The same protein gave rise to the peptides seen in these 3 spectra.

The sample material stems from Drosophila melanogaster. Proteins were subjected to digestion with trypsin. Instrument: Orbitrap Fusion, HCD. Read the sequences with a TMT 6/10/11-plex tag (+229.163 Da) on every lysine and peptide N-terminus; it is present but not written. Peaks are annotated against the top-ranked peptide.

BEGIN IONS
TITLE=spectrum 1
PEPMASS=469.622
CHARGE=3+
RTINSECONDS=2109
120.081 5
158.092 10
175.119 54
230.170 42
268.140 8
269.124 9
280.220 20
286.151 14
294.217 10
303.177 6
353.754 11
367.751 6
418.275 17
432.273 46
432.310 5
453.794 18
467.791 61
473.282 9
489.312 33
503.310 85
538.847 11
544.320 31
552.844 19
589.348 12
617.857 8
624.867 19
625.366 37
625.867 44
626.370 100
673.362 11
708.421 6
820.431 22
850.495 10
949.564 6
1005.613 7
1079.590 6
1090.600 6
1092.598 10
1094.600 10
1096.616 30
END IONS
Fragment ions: 175.12 y(1) +R; 303.18 y(2) +Q; 473.28 y(4) +AV; 544.32 y(5) +A; 673.36 y(6) +E; 820.43 y(7) +F; 294.22 b(1)^2 +K; 367.75 b(2)^2 +F; 432.27 b(3)^2 +E; 467.79 b(4)^2 +A; 1005.61 b(5) +A; 503.31 b(5)^2; 552.84 b(6)^2 +V; 158.09 y(1)-17; 286.15 y(2)-17; 120.08 immonium F; 230.17 intact tag
Match: KFEAAVQR
Assignment confidence: confident, 99%
Other possibilities: none

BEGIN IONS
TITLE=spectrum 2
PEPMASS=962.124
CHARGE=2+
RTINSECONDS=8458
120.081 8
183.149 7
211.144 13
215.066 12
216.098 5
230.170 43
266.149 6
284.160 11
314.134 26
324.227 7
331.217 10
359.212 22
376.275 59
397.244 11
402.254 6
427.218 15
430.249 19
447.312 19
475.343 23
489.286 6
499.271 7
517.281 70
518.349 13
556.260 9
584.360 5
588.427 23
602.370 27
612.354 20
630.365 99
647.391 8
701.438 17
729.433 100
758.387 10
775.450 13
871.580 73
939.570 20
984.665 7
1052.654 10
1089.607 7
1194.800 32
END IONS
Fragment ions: 376.28 y(1) +K; 475.34 y(2) +V; 588.43 y(3) +L; 871.58 y(6) +PSV; 984.67 y(7) +I; 1194.80 y(9) +PL; 359.21 b(1) +E; 430.25 b(2) +A; 517.28 b(3) +S; 630.37 b(4) +L; 729.43 b(5) +V; 939.57 b(7) +PL; 1052.65 b(8) +I; 499.27 b(3)-18; 612.35 b(4)-18; 331.22 a(1); 402.25 a(2); 489.29 a(3); 602.37 a(4); 701.44 a(5); 183.15 int(PL-28); 211.14 int(PL); 266.15 int(PSV-18); 284.16 int(PSV); 324.23 int(PLI); 397.24 int(SLVP); 230.17 intact tag
Match: EASLVPLIPSVLVK
Assignment confidence: fairly confident, 90%
Other possibilities: none

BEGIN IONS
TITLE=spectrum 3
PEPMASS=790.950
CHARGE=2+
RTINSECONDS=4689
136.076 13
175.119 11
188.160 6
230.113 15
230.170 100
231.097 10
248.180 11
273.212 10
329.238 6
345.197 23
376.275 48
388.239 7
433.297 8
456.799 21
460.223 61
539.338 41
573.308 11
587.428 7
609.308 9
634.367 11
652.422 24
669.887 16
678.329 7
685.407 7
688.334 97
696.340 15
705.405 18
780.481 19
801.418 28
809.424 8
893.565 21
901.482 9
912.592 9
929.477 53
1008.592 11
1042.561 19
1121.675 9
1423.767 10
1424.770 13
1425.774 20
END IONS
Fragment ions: 376.28 y(1) +K; 539.34 y(2) +Y; 652.42 y(3) +I; 780.48 y(4) +Q; 893.57 y(5) +I; 1008.59 y(6) +D; 1121.68 y(7) +I; 345.20 b(1) +D; 460.22 b(2) +D; 573.31 b(3) +I; 688.33 b(4) +D; 801.42 b(5) +I; 929.48 b(6) +Q; 1042.56 b(7) +I; 901.48 a(6); 136.08 immonium Y; 230.17 intact tag
Match: DDIDIQIYK
Assignment confidence: confident, 99%
Other possibilities: none

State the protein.
LD24471p (LD24471, O77477).

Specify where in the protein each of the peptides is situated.
EASLVPLIPSVLVK (72-85), KFEAAVQR (324-331), DDIDIQIYK (366-374).

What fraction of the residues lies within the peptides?
The covered part amounts to 31 of 406 residues (8%).